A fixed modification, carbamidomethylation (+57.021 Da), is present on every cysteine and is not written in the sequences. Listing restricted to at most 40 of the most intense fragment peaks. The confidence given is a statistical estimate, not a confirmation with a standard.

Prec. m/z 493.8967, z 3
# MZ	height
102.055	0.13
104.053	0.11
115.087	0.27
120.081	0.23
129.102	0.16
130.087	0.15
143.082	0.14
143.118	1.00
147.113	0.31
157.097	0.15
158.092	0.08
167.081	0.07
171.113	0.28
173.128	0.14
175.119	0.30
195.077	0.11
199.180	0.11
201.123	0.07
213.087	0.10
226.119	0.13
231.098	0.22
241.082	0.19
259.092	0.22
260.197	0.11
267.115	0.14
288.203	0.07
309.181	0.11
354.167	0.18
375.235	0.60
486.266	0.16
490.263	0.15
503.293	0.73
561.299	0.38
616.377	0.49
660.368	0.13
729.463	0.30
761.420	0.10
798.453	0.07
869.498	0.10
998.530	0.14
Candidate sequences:
  AADDASGMTVADSLR: very strong
Modifications: none
Elemental formula: C58H98N18O25S
Calculated mass: 1478.6671 Da
Error: +0.8 ppm
Share of listed intensity explained: 27%
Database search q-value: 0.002
Source protein: Flagellin A (flaA, P0A0S1)
Position in protein: 41-55
Taxon: Helicobacter pylori
Measured neutral mass: 1478.668 Da
Order not shown by the fragments: D3-M8
Ion assignments:
104.053,Imm-M
115.087,a2
143.082,b2
158.092,y1-NH3
175.119,y1
288.203,y2
375.235,y3
490.263,y4
561.299,y5
660.368,y6
761.420,y7

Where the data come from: Sample details: organism: Helicobacter pylori. Digest: trypsin.